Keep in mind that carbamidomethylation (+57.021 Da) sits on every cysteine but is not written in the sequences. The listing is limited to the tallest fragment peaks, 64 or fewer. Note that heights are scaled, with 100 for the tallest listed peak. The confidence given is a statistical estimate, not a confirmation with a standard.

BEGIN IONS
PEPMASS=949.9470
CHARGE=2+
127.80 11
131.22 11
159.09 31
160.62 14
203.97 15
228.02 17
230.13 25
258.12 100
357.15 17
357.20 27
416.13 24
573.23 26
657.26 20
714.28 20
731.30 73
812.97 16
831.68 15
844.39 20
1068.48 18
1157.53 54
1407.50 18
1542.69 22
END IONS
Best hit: WAVANAEAELLGTSENHS (prob. 90%)
PTMs: none
Chemical formula: C81H123N23O30
Intensity explained: 73%
Bonds covered: 7 of 17
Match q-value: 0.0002
Organism: Trichoplusia ni
Residues whose order the peaks leave open: W1-A2, A4-E7, A8-L10, G12-T13, S14-E15, N16-S18
Fragment matches: 357.15 is y3 +NHS, 573.23 is y5 +SE, 731.30 is y7 +GT, 844.39 is y8 +L, 1157.53 is y11 +AEL, 1542.69 is y15, 258.12 is b2 +WA, 357.20 is b3 +V, 714.28 is y7-NH3, 1068.48 is y10-H2O, 230.13 is a2, 159.09 is imm W

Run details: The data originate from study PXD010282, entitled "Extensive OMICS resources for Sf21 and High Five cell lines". Species in the dataset: Spodoptera frugiperda and Trichoplusia ni. Sample conditions: strain: High Five; material: cells; extract: tryptic peptides, high pH reversed-phase prefractionated; method: MaxQuant Andromeda peak list, HCD FTMS. The peptides come from proteins digested with trypsin. The software merged each recognised isotope cluster into one peak at charge 1.